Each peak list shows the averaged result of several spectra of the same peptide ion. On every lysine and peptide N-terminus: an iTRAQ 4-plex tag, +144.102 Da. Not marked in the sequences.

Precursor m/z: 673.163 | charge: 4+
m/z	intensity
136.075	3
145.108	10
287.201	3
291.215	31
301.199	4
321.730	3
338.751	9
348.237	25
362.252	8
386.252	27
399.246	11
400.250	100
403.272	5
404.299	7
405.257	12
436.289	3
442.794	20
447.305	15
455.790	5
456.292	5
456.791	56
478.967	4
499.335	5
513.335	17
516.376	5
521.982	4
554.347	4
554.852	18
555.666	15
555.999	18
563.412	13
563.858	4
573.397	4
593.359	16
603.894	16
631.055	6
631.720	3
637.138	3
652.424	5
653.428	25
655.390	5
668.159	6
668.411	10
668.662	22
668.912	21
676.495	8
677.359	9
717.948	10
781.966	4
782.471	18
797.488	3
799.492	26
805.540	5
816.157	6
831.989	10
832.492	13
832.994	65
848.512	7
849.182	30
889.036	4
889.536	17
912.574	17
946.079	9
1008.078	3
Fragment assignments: 145.11 is intact tag; 287.20 is b3(2+); 291.22 is y1; 338.75 is y3(2+); 400.25 is b5(2+); 403.27 is y4(2+); 456.79 is b6(2+); 478.97 is y8(3+); 513.34 is b7(2+); 516.38 is b2; 521.98 is y9(3+); 554.85 is b8-18(2+); 555.67 is y10(3+); 556.00 is y10(3+) iso1; 563.41 is y2; 563.86 is b8(2+); 573.40 is b3; 593.36 is y11(3+); 603.89 is y6(2+); 631.06 is y12(3+); 653.43 is y7(2+); 668.66 is parent-18(4+); 668.91 is parent-17(4+); 676.50 is y3; 717.95 is y8(2+); 782.47 is y9(2+); 799.49 is b5; 805.54 is y4; 816.16 is y16(3+); 832.99 is y10(2+); 889.54 is y11(2+); 912.57 is b6; 946.08 is y12(2+)
Putative peptide: VKGPEIITEEVKEEIKK
Probability correct: 99%
Not ruled out: none close
Modified residues: only the fixed ones
Monoisotopic mass: 2688.6246 Da
Backbone bonds with an ion: 14 of 16
Residues whose order the peaks leave open: P4-E5, K12-E13

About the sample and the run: The analysed material came from Plasmodium falciparum. Acquired with HCD fragmentation.